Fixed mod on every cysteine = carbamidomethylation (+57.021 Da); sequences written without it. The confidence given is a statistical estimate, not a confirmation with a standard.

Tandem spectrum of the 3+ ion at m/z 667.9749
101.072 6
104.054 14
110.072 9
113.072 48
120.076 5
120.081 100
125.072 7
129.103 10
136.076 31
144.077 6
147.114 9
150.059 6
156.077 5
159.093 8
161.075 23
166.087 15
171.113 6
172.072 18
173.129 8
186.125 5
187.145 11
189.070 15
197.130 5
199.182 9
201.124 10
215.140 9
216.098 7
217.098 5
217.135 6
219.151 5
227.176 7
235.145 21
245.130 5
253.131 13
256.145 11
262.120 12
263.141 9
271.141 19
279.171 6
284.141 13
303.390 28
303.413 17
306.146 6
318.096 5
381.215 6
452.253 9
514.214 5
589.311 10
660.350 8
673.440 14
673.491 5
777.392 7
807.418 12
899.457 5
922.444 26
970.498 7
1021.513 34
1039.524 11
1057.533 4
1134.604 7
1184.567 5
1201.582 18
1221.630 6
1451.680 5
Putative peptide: GMFNTDDSIVDFAHASFK, probability 0.99
Molecular formula: C89H128N22O29S | Calculated monoisotopic mass: 2000.8938 Da | Matched intensity: 39%
Identified fragments: M immonium at 104.054, H immonium at 110.072, F immonium at 120.081, y1-H2O at 129.103, y1 at 147.114, a2 at 161.075, b2 at 189.070, internal-ASF at 306.146, internal-DDS at 318.096, y3 at 381.215, y4 at 452.253, y5 at 589.311, y6 at 660.350, y7 at 807.418, y8 at 922.444, y9 at 1021.513, y10 at 1134.604, y11 at 1221.630, y13 at 1451.680

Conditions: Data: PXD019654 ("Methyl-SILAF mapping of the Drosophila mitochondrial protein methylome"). Species: Drosophila melanogaster. Digestion was done with trypsin. The data were collected using HCD fragmentation.